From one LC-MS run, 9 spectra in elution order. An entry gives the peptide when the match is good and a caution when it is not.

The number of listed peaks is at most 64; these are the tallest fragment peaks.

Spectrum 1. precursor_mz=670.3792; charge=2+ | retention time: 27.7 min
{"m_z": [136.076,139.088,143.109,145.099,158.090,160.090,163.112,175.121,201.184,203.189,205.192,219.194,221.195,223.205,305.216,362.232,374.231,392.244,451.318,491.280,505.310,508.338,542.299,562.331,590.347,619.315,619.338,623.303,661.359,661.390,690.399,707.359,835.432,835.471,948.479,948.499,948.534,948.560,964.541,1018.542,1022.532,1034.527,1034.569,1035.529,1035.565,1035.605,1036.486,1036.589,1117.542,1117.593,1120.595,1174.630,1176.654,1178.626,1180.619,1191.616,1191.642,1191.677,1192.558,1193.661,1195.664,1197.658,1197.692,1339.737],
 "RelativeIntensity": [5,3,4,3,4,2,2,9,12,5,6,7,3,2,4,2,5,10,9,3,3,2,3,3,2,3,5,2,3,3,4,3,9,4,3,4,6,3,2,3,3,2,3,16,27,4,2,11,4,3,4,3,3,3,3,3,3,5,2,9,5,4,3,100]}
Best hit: [iTRAQ8plex]-SLGFNTQIR
Assignment confidence: 0.60
Not ruled out: something else (confidence 0.40)
Neutral mass: 1338.744 Da
Fragment ions: 1035.529 [b7-NH3]; 392.244 [b1]; 175.121 [y1]; 835.432 [y7]; 948.534 [y8]; 158.090 [y1-NH3]; 1034.569 [b7-H2O]; 661.390 [precursor-H2O(2+)]

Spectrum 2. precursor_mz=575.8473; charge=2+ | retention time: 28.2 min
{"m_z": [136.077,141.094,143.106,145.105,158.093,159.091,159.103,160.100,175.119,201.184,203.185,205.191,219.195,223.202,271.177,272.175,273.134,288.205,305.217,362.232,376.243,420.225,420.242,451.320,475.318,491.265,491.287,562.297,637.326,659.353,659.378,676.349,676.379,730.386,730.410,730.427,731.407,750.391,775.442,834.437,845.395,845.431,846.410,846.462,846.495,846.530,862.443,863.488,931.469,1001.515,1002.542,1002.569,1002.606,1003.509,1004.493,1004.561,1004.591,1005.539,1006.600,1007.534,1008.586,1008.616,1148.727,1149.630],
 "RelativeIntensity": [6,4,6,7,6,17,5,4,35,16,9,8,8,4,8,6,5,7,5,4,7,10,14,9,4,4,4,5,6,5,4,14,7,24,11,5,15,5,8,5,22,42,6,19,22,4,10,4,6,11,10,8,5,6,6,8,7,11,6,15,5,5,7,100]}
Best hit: [iTRAQ8plex]-AC[Carbamidomethyl]TILLR
Assignment confidence: 0.90
Elemental formula: C43[13C]7H91N14[15N]O13S
Monoisotopic mass: 1149.6847 Da
Backbone bonds with an ion: 4 of 6
Neutral mass: 1149.680 Da
Fragment ions: 175.119 [y1]; 271.177 [y2-NH3]; 775.442 [y6]; 376.243 [b1]; 288.205 [y2]; 158.093 [y1-NH3]; 637.326 [b3]; 863.488 [b5]

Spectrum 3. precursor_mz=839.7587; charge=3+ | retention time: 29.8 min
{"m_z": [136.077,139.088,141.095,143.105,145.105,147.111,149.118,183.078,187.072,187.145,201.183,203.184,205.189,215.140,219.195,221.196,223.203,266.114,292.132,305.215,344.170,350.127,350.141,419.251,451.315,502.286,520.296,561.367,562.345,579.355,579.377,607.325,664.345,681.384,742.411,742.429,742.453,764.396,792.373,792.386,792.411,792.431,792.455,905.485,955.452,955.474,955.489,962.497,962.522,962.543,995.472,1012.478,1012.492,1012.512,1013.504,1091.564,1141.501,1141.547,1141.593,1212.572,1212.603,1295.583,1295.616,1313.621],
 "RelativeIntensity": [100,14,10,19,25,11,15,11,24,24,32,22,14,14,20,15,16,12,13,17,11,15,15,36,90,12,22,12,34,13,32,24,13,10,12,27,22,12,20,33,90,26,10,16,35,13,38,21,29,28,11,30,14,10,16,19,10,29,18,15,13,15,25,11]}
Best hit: [iTRAQ8plex]-NTSGQYGEATLEGYYQK[iTRAQ8plex]
Assignment confidence: 0.99
Elemental formula: C97[13C]14H169N27[15N]2O37
Monoisotopic mass: 2516.2645 Da
Backbone bonds with an ion: 16 of 16
Neutral mass: 2516.254 Da
Fragment ions: 136.077 [imm(Y)]; 451.315 [y1]; 792.411 [b5]; 419.251 [b1]; 562.345 [y2-NH3]; 579.377 [y2]; 962.522 [y5]; 1141.547 [b8]; 742.429 [y3]; 1295.616 [b10-H2O]; 607.325 [b3]; 520.296 [b2]; 1091.564 [y6]; 1013.504 [b7 M+1]; 905.485 [y4]; 1212.572 [b9]; 1012.492 [b7]; 955.474 [b6]; 664.345 [b4]; 502.286 [b2-H2O]; 995.472 [b7-NH3]; 1313.621 [b10]

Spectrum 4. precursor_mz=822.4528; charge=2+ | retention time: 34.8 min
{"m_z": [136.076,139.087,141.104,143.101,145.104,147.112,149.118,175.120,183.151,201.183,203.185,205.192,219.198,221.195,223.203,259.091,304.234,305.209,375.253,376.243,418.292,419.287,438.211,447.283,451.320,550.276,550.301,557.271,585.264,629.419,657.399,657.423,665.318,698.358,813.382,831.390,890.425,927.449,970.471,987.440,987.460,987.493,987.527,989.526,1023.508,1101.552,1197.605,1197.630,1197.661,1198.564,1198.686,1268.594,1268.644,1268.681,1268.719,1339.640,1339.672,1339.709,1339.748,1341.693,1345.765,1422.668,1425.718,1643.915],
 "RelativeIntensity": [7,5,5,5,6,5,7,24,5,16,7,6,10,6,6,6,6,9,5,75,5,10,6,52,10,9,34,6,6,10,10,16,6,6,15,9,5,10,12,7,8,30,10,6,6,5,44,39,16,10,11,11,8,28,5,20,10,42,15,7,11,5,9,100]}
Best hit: [iTRAQ8plex]-AAPLPPQDFLDR
Assignment confidence: 0.99
Elemental formula: C68[13C]7H118N19[15N]O21
Monoisotopic mass: 1642.8986 Da
Backbone bonds with an ion: 7 of 11
Neutral mass: 1642.891 Da
Fragment ions: 1643.915 [precursor]; 376.243 [b1]; 447.283 [b2]; 1197.630 [y10]; 550.301 [y4]; 987.493 [y8]; 1268.681 [y11]; 175.120 [y1]; 657.423 [b4]; 970.471 [y8-NH3]; 419.287 [a2]; 665.318 [y5]; 585.264 [int PPQDF]; 890.425 [y7]

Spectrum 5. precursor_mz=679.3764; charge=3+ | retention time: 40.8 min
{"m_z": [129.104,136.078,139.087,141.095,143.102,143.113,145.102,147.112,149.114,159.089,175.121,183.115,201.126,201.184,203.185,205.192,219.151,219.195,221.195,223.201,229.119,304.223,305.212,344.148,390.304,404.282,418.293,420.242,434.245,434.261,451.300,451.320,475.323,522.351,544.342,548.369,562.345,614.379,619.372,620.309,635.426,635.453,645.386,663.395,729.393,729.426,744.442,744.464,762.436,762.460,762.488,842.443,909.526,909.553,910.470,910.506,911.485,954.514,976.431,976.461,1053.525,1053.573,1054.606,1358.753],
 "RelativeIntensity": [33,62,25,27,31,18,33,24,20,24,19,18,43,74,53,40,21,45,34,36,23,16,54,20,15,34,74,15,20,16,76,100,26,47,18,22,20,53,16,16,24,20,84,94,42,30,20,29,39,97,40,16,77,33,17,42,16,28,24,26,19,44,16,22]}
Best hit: [iTRAQ8plex]-EGEEGSTFFILAK[iTRAQ8plex]
Assignment confidence: 0.90
Elemental formula: C79[13C]14H146N20[15N]2O28
Monoisotopic mass: 2035.1087 Da
Backbone bonds with an ion: 4 of 12
Neutral mass: 2035.107 Da
Fragment ions: 451.320 [y1]; 305.212 [cleaved tag]; 522.351 [y2]; 976.461 [b7-H2O]; 434.261 [b1]; 620.309 [b3]

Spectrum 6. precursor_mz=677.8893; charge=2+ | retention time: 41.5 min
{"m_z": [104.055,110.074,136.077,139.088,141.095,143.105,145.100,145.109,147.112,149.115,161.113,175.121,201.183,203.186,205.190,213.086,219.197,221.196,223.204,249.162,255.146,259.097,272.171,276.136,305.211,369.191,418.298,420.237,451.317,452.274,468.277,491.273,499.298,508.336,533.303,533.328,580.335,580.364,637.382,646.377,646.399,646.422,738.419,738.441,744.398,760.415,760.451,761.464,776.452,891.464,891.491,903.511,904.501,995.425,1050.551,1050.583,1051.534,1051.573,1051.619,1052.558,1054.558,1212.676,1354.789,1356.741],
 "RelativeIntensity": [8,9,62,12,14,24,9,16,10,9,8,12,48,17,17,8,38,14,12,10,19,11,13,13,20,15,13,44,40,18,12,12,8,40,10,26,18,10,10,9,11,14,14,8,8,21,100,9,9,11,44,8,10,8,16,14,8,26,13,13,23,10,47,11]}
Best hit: [iTRAQ8plex]-FQYLLNPR
Assignment confidence: 0.90
Elemental formula: C57[13C]7H99N16[15N]O15
Monoisotopic mass: 1353.7712 Da
Backbone bonds with an ion: 5 of 7
Neutral mass: 1353.764 Da
Fragment ions: 136.077 [imm(Y)]; 305.211 [cleaved tag]; 255.146 [y2-NH3]; 580.335 [b2]; 452.274 [b1]; 369.191 [y3-NH3]; 272.171 [y2]; 175.121 [y1]; 903.511 [y7]; 499.298 [y4]

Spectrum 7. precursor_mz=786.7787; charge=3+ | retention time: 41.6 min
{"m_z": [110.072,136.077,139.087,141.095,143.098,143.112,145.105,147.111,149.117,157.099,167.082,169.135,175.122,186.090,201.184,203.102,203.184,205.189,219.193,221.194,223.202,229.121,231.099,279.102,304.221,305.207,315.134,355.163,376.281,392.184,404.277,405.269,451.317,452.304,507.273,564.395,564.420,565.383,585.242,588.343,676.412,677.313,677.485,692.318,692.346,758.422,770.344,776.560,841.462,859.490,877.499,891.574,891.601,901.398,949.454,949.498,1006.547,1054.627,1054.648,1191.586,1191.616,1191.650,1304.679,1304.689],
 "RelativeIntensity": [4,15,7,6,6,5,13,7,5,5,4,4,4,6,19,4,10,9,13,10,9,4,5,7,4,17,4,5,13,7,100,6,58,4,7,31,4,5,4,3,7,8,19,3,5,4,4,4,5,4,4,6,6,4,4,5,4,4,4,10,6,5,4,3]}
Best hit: [iTRAQ8plex]-VPSSTTEGQLYDVLIK[iTRAQ8plex]
Assignment confidence: 0.99
Elemental formula: C92[13C]14H176N24[15N]2O33
Monoisotopic mass: 2357.3304 Da
Backbone bonds with an ion: 10 of 15
Neutral mass: 2357.314 Da
Fragment ions: 404.277 [b1]; 451.317 [y1]; 564.395 [y2]; 677.485 [y3]; 136.077 [imm(Y)]; 376.281 [a1]; 392.184 [int LYD]; 891.574 [y5]; 1191.616 [b9]; 231.099 [int TE]; 859.490 [b6-H2O]; 1006.547 [b7]; 203.102 [int TT]; 1054.648 [y6]; 877.499 [b6]; 758.422 [b5-H2O]; 776.560 [y4]; 1304.689 [b10]

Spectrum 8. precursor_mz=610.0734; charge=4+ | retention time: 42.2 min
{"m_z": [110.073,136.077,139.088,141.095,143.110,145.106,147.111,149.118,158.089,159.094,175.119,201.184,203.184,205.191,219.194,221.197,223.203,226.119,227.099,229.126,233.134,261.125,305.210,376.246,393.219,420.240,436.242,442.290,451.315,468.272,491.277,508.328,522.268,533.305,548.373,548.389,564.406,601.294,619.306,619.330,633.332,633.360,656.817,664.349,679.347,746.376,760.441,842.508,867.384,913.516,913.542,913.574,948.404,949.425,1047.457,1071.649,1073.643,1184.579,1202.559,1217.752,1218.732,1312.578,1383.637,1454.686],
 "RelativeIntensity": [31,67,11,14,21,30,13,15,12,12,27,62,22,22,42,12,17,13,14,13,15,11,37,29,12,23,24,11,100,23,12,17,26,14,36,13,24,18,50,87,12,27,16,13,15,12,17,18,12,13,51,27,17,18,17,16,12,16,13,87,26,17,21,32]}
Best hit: [iTRAQ8plex]-MQDTSVSFGYQLDLPK[iTRAQ8plex]
Assignment confidence: 0.60
Not ruled out: something else (confidence 0.40)
Neutral mass: 2436.264 Da
Fragment ions: 451.315 [y1]; 136.077 [imm(Y)]; 305.210 [cleaved tag]; 548.373 [y2]; 679.347 [b3]

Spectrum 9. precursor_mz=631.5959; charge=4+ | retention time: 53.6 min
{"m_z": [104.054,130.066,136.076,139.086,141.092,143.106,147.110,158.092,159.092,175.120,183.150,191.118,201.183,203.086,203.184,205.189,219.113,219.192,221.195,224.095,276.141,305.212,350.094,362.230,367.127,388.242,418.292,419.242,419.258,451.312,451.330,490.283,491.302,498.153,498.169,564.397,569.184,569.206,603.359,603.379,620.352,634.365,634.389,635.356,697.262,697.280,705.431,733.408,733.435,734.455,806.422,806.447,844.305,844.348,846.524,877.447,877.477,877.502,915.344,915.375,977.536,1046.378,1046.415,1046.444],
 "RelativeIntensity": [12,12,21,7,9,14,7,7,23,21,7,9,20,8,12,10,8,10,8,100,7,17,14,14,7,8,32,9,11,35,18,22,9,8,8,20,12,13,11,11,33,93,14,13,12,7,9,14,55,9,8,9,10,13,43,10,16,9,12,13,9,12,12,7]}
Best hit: [iTRAQ8plex]-TVDWALAEYMAFGSLLK[iTRAQ8plex]
Assignment confidence: 0.90
Elemental formula: C104[13C]14H183N25[15N]2O31S
Monoisotopic mass: 2522.3704 Da
Backbone bonds with an ion: 5 of 16
Neutral mass: 2522.354 Da
Fragment ions: 451.312 [y1]; 620.352 [b3]; 159.092 [imm(W)]; 136.076 [imm(Y)]; 564.397 [y2]; 305.212 [cleaved tag]; 877.477 [b5]; 104.054 [imm(M)]; 806.447 [b4]

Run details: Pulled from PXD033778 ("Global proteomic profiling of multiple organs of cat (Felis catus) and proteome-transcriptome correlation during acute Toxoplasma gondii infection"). The origin of the sample is Felis catus. Digested with trypsin. Instrument = TripleTOF 5600.